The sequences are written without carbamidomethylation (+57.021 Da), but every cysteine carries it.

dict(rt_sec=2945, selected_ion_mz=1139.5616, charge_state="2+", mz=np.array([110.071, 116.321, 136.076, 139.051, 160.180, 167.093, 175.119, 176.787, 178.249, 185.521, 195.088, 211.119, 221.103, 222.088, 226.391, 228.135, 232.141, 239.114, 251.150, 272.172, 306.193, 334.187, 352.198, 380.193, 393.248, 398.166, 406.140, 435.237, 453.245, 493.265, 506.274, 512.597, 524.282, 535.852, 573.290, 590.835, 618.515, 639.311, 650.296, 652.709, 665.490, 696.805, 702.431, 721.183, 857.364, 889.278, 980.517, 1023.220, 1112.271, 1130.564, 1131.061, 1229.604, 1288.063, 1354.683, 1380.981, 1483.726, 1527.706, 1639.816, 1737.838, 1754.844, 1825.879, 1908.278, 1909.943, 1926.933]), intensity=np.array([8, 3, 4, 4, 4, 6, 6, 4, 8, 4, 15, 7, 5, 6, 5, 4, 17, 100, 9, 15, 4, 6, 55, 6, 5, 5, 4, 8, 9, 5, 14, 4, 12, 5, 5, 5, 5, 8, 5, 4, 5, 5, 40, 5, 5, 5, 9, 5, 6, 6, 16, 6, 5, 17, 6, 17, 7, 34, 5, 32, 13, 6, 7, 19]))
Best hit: THLTAN[+0.9840]GVEGSMVYDFLAVPR - 99%
Molecular formula: C101H156N26O32S
Theoretical neutral mass: 2277.1100 Da
Precursor mass error: -0.6 ppm
Cleavages seen: 11 of 20
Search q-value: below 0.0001
Neutral mass: 2277.109 Da
Order not fixed by the main ion series: T1-H2, G7-V8, G10-V13, Y14-D15, F16-V19
What each peak is: y1 = 175.119 | y2 = 272.172 | y6 = 702.431 | y8 = 980.517 | y12 = 1354.683 | y13 = 1483.726 | y15 = 1639.816 | y16 = 1754.844 | y17 = 1825.879 | y18 = 1926.933 | b2 = 239.114 | b3 = 352.198 | b4 = 453.245 | b5 = 524.282 | b6 = 639.311 | b2-H2O = 221.103 | b3-H2O = 334.187 | b4-H2O = 435.237 | b5-H2O = 506.274 | a2 = 211.119 | precursor-H2O(2+) = 1130.564 | precursor-NH3(2+) = 1131.061 | HL internal = 251.150 | Imm-H = 110.071 | Imm-Y = 136.076

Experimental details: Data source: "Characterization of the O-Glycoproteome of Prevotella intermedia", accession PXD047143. The origin of the sample is Prevotella intermedia ATCC 25611 = DSM 20706. Recorded for this sample: strain: ATCC 25611. The enzyme used for digestion was trypsin. The data come from Orbitrap Fusion Lumos.